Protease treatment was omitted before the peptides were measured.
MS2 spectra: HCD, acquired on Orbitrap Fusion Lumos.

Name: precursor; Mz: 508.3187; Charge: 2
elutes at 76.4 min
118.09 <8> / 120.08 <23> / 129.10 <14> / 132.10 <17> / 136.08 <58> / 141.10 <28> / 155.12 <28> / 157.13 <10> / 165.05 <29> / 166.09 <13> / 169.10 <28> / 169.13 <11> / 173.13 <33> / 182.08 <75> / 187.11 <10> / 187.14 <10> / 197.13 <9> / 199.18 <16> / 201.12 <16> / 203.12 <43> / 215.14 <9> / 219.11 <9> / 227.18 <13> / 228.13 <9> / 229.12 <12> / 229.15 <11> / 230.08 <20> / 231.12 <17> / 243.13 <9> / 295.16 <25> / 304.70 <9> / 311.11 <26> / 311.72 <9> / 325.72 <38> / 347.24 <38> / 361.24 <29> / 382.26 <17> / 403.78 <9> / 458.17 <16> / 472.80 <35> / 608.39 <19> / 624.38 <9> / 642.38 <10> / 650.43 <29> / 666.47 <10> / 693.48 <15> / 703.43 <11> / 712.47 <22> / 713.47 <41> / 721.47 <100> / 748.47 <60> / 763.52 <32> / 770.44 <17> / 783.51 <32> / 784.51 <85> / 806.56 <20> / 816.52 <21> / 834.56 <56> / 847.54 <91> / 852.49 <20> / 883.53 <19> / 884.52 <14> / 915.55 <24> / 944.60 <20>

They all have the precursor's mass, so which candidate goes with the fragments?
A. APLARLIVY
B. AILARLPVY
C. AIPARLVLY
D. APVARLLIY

APVARLLIY (D). In terms of matched b and y ions, the counts are 6 for A, 4 for B, 7 for C and 12 for D.

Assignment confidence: 99%
Assigned peaks: 182.08 y1; 295.16 y2; 748.47 y6; 847.54 y7; 944.60 y8; 472.80 y8^2; 169.10 b2; 608.39 b6; 304.70 b6^2; 721.47 b7; 361.24 b7^2; 834.56 b8; 141.10 a2; 693.48 a7; 806.56 a8; 650.43 PVARLL internal; 136.08 imm Y